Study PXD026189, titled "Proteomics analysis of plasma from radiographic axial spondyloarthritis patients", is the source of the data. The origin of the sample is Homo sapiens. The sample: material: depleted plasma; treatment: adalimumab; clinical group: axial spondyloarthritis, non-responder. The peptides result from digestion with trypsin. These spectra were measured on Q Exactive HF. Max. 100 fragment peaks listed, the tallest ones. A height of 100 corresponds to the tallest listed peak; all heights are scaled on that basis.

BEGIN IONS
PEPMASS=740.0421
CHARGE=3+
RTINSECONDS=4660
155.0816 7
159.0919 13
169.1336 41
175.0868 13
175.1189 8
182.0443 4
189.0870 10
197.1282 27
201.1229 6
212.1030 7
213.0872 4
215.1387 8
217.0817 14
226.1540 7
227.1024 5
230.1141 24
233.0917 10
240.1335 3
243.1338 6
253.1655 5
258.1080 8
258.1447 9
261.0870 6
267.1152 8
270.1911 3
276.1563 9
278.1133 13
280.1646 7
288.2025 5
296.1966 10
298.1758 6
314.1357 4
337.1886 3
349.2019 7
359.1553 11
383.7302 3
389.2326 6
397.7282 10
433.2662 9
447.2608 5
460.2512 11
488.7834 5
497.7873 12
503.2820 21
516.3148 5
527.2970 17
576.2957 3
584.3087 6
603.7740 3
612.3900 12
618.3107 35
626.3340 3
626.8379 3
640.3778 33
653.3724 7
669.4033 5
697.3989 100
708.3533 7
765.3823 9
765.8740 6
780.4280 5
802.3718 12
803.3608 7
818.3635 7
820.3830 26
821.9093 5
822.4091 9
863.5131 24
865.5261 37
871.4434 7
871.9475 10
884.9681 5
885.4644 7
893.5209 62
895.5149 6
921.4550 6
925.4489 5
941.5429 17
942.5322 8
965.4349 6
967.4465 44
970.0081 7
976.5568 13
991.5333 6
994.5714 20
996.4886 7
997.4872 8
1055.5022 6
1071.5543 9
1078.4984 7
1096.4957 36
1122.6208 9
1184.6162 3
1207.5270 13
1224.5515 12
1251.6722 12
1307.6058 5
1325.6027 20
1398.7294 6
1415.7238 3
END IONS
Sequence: LREQLGPVTQEFW[+15.9949]DNLEK (90%)
Elemental formula: C99H152N26O32 | Calculated mass: 2217.1066 Da | Precursor mass error: -1.0 ppm | Backbone bonds with an ion: 14 of 17 | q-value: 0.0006 | Protein: Apolipoprotein A-I (APOA1, P02647) | Protein positions: 84-101 | Measured neutral mass: 2217.104 Da | Order taken from the database: L1-R2, E3-Q4, E17-K18
Peaks accounted for:
276.16  y2
389.23  y3
503.28  y4
618.31  y5
820.38  y6
967.45  y7
1096.50  y8
1224.55  y9
1325.60  y10
270.19  b2
527.30  b4
640.38  b5
697.40  b6
349.20  b6^2+
397.73  b7^2+
893.52  b8
447.26  b8^2+
994.57  b9
497.79  b9^2+
1122.62  b10
1251.67  b11
626.33  b11^2+
1398.73  b12
258.14  y2-18
802.37  y6-18
803.36  y6-17
1078.50  y8-18
1207.53  y9-17
603.77  y9-18^2+
1307.61  y10-18
253.17  b2-17
976.56  b9-18
488.78  b9-18^2+
669.40  a6
865.53  a8
155.08  internal GP
169.13  internal PV-28
197.13  internal PV
201.12  internal VT
212.10  internal TQ-18
215.14  internal LE-28
230.11  internal TQ
243.13  internal LE
258.11  internal EQ
280.16  internal PVT-18
298.18  internal PVT
359.16  internal TQE
159.09  imm. W
626.84  b11^2+ 13C